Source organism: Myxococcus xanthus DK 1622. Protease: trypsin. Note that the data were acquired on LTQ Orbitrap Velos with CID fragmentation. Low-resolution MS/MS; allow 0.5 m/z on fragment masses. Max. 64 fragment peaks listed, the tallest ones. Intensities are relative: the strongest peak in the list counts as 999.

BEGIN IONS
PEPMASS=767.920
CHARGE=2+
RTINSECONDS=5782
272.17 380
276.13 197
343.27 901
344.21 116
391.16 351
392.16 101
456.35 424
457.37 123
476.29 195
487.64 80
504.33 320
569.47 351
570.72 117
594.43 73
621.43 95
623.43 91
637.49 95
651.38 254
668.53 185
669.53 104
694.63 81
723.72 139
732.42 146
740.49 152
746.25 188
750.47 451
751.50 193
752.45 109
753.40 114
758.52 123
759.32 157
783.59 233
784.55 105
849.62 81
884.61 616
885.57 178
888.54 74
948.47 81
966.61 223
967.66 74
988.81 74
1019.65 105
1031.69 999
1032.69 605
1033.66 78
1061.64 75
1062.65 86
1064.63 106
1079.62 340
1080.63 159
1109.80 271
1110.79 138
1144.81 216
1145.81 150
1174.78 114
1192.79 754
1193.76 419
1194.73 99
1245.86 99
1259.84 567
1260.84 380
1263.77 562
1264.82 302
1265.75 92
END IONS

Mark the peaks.
ion	m/z
y9	1031.69
y3	343.27
b10	1192.79
y8	884.61
y9 13C	1032.69
y11	1259.84
b11	1263.77
y4	456.35
b10 13C	1193.76
y2	272.17
y11 13C	1260.84
b3	391.16
y5	569.47
b9	1079.62
b4	504.33
b11 13C	1264.82
b5	651.38
y7	783.59
b8	966.61
y10	1144.81
b2	276.13
a4	476.29
y6	668.53
y8 13C	885.57
b9 13C	1080.63
y10 13C	1145.81
y4 13C	457.37
b10-H2O	1174.78
y7 13C	784.55
y6 13C	669.53
b3 13C	392.16
a5	623.43
b9-NH3	1062.65
y12^2	694.63
b8-H2O	948.47
b9-H2O	1061.64
b8 13C	967.66

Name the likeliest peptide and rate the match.
- FQDIFTDVLLAPR (99%)

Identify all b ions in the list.
b2, b3, b4, b5, b8, b9, b10 and b11.

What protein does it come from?
Peptidase, M16 (Pitrilysin) family (MXAN_2091, Q1DAK3), residues 154 to 166.

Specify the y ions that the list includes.
y2, y3, y4, y5, y6, y7, y8, y9, y10, y11 and y12.